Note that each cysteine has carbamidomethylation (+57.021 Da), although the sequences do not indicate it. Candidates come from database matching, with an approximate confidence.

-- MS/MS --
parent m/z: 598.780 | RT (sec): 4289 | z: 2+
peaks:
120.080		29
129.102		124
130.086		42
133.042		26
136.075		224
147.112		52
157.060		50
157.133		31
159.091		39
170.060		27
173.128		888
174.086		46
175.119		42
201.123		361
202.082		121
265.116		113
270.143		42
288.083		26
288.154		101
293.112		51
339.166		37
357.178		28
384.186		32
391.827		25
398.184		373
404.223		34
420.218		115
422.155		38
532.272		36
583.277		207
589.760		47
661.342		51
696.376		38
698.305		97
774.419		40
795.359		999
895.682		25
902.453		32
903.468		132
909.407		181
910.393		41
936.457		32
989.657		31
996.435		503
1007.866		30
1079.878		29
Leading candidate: SLSNPDYSGTR [99%]
Source protein: Transmembrane channel-like protein 5 (TMC5, Q6UXY8)
Protein positions: 77-87
Assigned peaks: 136.08 immonium Y, 173.13 a2, 174.09 int SN-CO, 175.12 y1, 201.12 b2, 202.08 int SN, 270.14 b3-H2O, 288.15 b3, 384.19 b4-H2O, 398.18 y7++, 420.22 y4, 583.28 y5, 698.31 y6, 795.36 y7, 909.41 y8, 996.44 y9

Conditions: The sample was sourced from Homo sapiens. Recorded for this sample: fraction: 05. Peptides were produced with trypsin as the protease. How were the ions fragmented? By HCD.